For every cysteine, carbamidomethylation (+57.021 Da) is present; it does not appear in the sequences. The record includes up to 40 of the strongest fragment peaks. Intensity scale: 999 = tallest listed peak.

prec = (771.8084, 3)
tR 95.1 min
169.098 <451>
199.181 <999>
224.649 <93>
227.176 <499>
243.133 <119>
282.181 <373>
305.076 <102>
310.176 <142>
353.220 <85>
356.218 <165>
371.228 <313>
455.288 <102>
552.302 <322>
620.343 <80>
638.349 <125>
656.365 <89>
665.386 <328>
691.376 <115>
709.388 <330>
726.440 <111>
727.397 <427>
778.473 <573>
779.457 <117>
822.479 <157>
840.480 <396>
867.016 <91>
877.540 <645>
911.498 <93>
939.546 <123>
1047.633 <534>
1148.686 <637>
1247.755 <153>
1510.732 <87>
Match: IIPAIATTTALVTGLVIIELYK, 90%
Molecular formula: C110H189N23O30 | Calculated mass: 2312.3971 Da | Precursor mass error: +2.7 ppm | Matched intensity: 72% | Bonds covered: 9 of 21 | Neutral mass: 2312.403 Da | Residues whose order the peaks leave open: P3-L11, G14-L15, E19-L20, Y21-K22
Fragment ions: 169.10 int(PA) | 199.18 a2 | 227.18 b2 | 243.13 int(IE) | 282.18 int(IPA) | 310.18 y2 | 353.22 int(PAIA) | 356.22 int(IIE) | 371.23 int(LVTG) | 455.29 int(VIIE) | 552.30 y4 | 665.39 y5 | 778.47 y6 | 877.54 y7 | 1047.63 y9 | 1148.69 y10 | 1247.76 y11

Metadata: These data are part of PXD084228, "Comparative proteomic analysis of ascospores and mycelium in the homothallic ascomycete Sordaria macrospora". Taxonomy: Sordaria macrospora. Sample details: genotype: wild type; medium: SWG medium. Protease used: trypsin. Note that the data were acquired on Q Exactive HF with HCD fragmentation.